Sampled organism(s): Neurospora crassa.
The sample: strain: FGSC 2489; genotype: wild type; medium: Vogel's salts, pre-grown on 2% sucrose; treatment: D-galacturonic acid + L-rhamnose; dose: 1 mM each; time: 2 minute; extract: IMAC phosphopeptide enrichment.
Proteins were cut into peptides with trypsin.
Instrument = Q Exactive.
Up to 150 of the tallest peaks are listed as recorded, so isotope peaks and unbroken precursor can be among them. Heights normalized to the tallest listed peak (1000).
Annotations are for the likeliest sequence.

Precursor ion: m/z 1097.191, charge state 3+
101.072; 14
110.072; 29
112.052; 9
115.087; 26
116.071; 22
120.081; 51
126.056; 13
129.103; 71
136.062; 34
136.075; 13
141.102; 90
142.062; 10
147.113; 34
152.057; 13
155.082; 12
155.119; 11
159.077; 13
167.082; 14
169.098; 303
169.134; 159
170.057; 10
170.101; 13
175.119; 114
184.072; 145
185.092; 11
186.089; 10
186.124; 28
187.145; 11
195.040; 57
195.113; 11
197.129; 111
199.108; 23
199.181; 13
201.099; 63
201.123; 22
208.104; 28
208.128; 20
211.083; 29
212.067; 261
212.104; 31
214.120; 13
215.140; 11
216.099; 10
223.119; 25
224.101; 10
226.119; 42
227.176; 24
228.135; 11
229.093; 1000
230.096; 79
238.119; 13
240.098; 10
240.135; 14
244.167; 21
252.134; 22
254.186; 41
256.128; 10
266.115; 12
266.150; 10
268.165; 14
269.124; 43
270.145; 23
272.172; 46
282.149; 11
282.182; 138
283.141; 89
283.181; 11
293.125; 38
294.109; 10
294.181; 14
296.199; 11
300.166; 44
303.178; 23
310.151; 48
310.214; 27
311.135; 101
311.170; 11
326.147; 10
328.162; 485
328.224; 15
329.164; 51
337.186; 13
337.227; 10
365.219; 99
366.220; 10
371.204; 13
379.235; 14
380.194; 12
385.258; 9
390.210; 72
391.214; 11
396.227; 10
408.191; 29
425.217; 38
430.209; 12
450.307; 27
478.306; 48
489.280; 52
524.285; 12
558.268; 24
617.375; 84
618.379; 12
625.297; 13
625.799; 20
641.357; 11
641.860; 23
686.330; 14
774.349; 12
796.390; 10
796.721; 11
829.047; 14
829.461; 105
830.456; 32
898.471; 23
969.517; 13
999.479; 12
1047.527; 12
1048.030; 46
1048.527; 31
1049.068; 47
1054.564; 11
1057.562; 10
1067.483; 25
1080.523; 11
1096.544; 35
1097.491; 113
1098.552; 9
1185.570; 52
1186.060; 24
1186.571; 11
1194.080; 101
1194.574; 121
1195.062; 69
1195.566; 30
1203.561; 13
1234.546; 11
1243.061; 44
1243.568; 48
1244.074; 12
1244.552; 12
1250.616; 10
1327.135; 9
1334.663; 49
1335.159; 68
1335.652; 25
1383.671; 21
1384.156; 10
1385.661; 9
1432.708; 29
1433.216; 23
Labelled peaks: y1 +R = 175.119; y2 +Q = 303.178; y3 +S = 390.210; y4 +V = 489.280; y5 +K = 617.375; y7 +PD = 829.461; y9 +AS[Phospho] = 1067.483; y23++ = 1243.061; b2 +NN = 229.093; b3 +V = 328.162; b4 +P = 425.217; b5 +V = 524.285; y8-H3PO4 = 898.471; y9-H3PO4 = 969.517; y13-H3PO4 = 1385.661; y23-H3PO4++ = 1194.080; y23-NH3++ = 1234.546; y24-H3PO4++ = 1250.616; y26-H3PO4++ = 1334.663; y28-H3PO4++ = 1432.708; b2-H2O = 211.083; b2-NH3 = 212.067; b3-H2O = 310.151; b3-NH3 = 311.135; b4-NH3 = 408.191; a2 = 201.099; a3 = 300.166; PA-CO internal = 141.102; SA internal = 159.077; PA internal = 169.098; VP-CO internal = 169.134; AN internal = 186.089; NV-CO internal = 186.124; VP internal = 197.129; NV internal = 214.120; QS internal = 216.099; VPA internal = 268.165; PAI internal = 282.182; PAN internal = 283.141; PVP internal = 294.181; VPV internal = 296.199; NVP internal = 311.170; PVPA internal = 365.219; PAIP internal = 379.235; IPAN internal = 396.227; PANF internal = 430.209; PVPAI internal = 478.306; PANFQ internal = 558.268; PANFQQ internal = 686.330; Imm-Q = 101.072; Imm-F = 120.081; PA internal isotope = 170.101; b2 isotope = 230.096; b3 isotope = 329.164; PVPA internal isotope = 366.220; y3 isotope = 391.214; y5 isotope = 618.379; y23-H3PO4++ isotope = 1194.574; y23++ isotope = 1243.568; y23++ 2nd isotope = 1244.074; y26-H3PO4++ isotope = 1335.159; y26-H3PO4++ 2nd isotope = 1335.652; y28-H3PO4++ isotope = 1433.216
Candidates:
#1 NNVPVPAIPANFQQSSAASSNQAS[Phospho]PDKVSQR 0.90
Modified residues: phosphorylation on S24 | Molecular formula: C135H218N43O51P | Calculated monoisotopic mass: 3288.5524 Da | Explained intensity: 70% | Backbone bonds with an ion: 12 of 30 | From protein: IDC1 protein (ham-5, V5IN79)